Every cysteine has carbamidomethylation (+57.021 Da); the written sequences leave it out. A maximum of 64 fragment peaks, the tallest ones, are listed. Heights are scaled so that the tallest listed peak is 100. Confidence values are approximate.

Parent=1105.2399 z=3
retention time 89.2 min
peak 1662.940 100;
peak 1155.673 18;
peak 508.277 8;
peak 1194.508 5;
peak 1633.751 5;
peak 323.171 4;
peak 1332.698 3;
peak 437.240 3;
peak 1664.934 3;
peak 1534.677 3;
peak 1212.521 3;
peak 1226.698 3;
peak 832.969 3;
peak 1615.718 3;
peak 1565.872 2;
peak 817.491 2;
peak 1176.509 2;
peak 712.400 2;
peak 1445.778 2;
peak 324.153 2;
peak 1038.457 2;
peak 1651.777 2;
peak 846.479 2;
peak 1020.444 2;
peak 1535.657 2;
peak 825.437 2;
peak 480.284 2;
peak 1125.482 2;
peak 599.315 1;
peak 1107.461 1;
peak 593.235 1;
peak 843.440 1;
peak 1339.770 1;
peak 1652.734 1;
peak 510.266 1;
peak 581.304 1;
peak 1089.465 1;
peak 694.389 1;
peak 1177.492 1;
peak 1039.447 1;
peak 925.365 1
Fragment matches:
846.479	y8
1155.673	y11 +PLV
1226.698	y12 +A
1339.770	y13 +L
1565.872	y15 +PE
1662.940	y16 +P
593.235	b6
925.365	b10
1038.457	b11 +L
1125.482	b12 +S
1212.521	b13 +S
1651.777	b18
1020.444	b11-H2O
1107.461	b12-H2O
1194.508	b13-H2O
1534.677	b17-H2O
1633.751	b18-H2O
324.153	int(PPE)
437.240	int(PPEL)
508.277	int(PPELA)
Best candidate: SGGPM(ox)FGSTSLSSPAATVPPELAPLVTSQQAIAK
Assignment confidence: 90%
Intensity explained: 80% | Cleavages seen: 11 of 33 | Neutral mass: 3312.698 Da | Order not fixed by the main ion series: S1-F6, G7-S10, P14-V18, P20-E21, P24-V26, T27-K34

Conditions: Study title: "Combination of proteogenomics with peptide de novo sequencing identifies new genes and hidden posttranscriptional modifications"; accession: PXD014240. organism=Sordaria macrospora. Enzyme: trypsin.